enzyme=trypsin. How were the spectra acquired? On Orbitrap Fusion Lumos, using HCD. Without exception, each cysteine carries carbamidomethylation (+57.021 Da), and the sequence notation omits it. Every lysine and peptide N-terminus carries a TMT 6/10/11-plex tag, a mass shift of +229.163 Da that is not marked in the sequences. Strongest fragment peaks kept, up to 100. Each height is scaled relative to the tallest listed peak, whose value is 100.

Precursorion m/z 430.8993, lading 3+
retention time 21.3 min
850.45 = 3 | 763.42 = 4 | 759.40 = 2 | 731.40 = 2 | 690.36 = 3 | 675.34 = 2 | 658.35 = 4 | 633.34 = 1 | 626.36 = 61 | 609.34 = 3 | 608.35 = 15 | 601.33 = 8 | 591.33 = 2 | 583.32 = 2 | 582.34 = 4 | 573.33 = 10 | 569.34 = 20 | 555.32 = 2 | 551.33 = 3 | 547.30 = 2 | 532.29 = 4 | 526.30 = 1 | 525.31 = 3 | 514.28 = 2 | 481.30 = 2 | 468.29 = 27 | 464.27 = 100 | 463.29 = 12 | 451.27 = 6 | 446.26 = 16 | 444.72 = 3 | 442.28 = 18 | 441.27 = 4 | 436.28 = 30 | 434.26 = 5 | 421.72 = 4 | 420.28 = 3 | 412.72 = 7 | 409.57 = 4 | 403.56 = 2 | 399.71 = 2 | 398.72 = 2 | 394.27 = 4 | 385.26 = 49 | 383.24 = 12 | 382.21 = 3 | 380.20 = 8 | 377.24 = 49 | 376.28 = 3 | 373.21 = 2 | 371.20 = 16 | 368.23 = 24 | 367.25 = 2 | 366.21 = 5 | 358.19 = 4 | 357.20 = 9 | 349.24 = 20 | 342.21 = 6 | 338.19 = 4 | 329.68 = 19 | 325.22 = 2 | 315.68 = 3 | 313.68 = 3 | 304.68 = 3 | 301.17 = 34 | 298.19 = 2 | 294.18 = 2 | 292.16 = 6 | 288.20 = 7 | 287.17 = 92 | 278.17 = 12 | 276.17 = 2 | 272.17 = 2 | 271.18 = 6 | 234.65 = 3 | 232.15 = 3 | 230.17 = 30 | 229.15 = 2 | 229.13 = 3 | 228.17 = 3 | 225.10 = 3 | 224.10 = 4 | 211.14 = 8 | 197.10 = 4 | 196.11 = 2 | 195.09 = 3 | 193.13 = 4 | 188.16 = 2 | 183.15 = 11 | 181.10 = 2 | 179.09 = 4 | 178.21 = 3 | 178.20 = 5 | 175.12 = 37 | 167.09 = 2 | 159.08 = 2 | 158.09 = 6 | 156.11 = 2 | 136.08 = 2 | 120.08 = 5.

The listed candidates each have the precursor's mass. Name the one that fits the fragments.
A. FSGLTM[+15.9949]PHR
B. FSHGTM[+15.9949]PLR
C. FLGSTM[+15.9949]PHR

Select B (FSHGTM[+15.9949]PLR).

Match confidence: 0.99
Peak identities: 120.08 immonium F; 158.09 y1-NH3; 159.08 int(GT); 167.09 int(HG-CO); 175.12 y1; 183.15 int(PL-CO); 193.13 y3^2; 195.09 int(HG); 197.10 int(SH-CO); 211.14 int(PL); 225.10 int(SH); 230.17 whole tag; 271.18 y2-NH3; 288.20 y2; 292.16 b3-H2O^2; 301.17 b3^2; 329.68 b4^2; 349.24 a1; 367.25 y3-H2O; 368.23 y3-NH3; 371.20 b5-H2O^2; 377.24 b1; 380.20 b5^2; 385.26 y3; 409.57 precursor-CH4SO^3; 436.28 a2; 444.72 b6-H2O^2; 446.26 b2-H2O; 464.27 b2; 468.29 y4-CH4SO; 514.28 y4-H2O; 532.29 y4; 569.34 y5-CH4SO; 573.33 a3; 583.32 b3-H2O; 601.33 b3; 626.36 y6-CH4SO; 633.34 y5; 658.35 b4; 690.36 y6; 731.40 a5; 759.40 b5; 763.42 y7-CH4SO; 850.45 y8-CH4SO